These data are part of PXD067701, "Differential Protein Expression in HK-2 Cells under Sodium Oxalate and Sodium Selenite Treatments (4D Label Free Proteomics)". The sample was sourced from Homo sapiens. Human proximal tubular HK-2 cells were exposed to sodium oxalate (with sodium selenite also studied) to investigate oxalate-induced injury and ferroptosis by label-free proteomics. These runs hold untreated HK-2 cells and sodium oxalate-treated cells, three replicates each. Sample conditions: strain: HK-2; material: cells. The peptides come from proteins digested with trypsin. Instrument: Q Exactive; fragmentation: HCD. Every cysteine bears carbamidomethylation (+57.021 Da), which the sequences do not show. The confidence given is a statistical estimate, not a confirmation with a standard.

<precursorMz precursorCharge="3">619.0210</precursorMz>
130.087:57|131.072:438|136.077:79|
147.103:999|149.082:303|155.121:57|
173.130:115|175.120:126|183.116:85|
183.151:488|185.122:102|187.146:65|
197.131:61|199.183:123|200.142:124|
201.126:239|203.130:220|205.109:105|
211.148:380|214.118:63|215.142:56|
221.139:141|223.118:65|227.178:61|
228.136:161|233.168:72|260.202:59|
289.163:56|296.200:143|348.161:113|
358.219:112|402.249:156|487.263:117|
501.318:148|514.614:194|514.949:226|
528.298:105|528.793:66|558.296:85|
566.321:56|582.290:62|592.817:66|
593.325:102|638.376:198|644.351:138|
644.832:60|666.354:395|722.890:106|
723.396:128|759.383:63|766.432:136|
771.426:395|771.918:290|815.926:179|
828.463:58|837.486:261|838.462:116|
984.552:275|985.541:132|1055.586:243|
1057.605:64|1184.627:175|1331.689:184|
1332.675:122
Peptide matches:
- LSLPLFEAFAQHVLNR [confident, 99%]
Formula: C87H135N23O22 | Calculated monoisotopic mass: 1854.0152 Da | Backbone bonds with an ion: 14 of 15 | Protein: FAST kinase domain-containing protein 4 (TBRG4, Q969Z0) | Position in protein: 345-360 | Taxon: Homo sapiens | Termini: one end was not made by the enzyme | Order taken from the database: L1-S2
Fragment assignments:
130.087:57 (unknown)|131.072:438 (unknown)|136.077:79 (unknown)|
147.103:999 (unknown)|149.082:303 (unknown)|155.121:57 (unknown)|
173.130:115 (a2)|175.120:126 (y1)|183.116:85 (b2-H2O)|
183.151:488 (unknown)|185.122:102 (unknown)|187.146:65 (unknown)|
197.131:61 (unknown)|199.183:123 (unknown)|200.142:124 (unknown)|
201.126:239 (b2)|203.130:220 (unknown)|205.109:105 (unknown)|
211.148:380 (unknown)|214.118:63 (unknown)|215.142:56 (unknown)|
221.139:141 (unknown)|223.118:65 (unknown)|227.178:61 (unknown)|
228.136:161 (unknown)|233.168:72 (unknown)|260.202:59 (unknown)|
289.163:56 (y2)|296.200:143 (b3-H2O)|348.161:113 (internal-FEA)|
358.219:112 (unknown)|402.249:156 (y3)|487.263:117 (internal-PLFE)|
501.318:148 (y4)|514.614:194 (y13³⁺)|514.949:226 (y13³⁺+i)|
528.298:105 (y9²⁺)|528.793:66 (unknown)|558.296:85 (internal-PLFEA)|
566.321:56 (unknown)|582.290:62 (unknown)|592.817:66 (y10²⁺)|
593.325:102 (unknown)|638.376:198 (y5)|644.351:138 (unknown)|
644.832:60 (unknown)|666.354:395 (y11²⁺)|722.890:106 (y12²⁺)|
723.396:128 (y12²⁺+i)|759.383:63 (unknown)|766.432:136 (y6)|
771.426:395 (y13²⁺)|771.918:290 (unknown)|815.926:179 (unknown)|
828.463:58 (unknown)|837.486:261 (y7)|838.462:116 (unknown)|
984.552:275 (y8)|985.541:132 (unknown)|1055.586:243 (y9)|
1057.605:64 (unknown)|1184.627:175 (y10)|1331.689:184 (y11)|
1332.675:122 (unknown)